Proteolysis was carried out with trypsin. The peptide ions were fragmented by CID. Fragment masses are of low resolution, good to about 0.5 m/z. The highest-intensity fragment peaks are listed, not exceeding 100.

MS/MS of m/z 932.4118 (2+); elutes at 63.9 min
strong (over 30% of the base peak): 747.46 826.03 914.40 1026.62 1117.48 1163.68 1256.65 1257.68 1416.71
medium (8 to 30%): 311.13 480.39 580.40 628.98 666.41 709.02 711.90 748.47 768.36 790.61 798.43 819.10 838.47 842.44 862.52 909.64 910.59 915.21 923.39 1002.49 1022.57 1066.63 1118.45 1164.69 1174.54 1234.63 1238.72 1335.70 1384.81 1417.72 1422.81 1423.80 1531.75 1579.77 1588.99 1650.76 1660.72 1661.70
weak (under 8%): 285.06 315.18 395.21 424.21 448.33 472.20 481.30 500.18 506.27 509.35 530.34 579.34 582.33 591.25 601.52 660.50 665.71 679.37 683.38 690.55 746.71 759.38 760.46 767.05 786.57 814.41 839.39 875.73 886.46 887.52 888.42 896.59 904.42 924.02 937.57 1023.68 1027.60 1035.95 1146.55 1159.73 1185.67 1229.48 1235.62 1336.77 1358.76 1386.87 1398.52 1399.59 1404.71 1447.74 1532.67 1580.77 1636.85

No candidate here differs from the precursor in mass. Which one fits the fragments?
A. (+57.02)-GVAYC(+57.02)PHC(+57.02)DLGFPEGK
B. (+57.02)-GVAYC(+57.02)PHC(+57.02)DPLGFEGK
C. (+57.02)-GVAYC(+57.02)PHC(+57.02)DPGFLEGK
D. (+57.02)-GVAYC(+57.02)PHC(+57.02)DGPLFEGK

Option D.

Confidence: 85%
Fragment ions:
y4	480.39
y6 +PL	690.55
y7 +G	747.46
y8 +D	862.52
y9 +C(+57.02)	1022.57
y10 +H	1159.73
y11 +P	1256.65
y11 2+	628.98
y12 +C(+57.02)	1416.71
y12 2+	709.02
y13 +Y	1579.77
y13 2+	790.61
y14 +A	1650.76
y14 2+	826.03
b4	448.33
b7 +C(+57.02)PH	842.44
b8 +C(+57.02)	1002.49
b9 +D	1117.48
b10 +G	1174.54
b12 +PL	1384.81
b13 +F	1531.75
b14 +E	1660.72
y3-H2O	315.18
y11-H2O	1238.72
y12-NH3	1399.59
a7	814.41
a10	1146.55
y10 2+ or a5	580.40
p-H2O 2+	923.39
y4 isotope	481.30
y7 isotope	748.47
y9 isotope	1023.68
b9 isotope	1118.45
y11 isotope	1257.68
y12 isotope	1417.72
b13 isotope	1532.67
y13 isotope	1580.77
b14 isotope	1661.70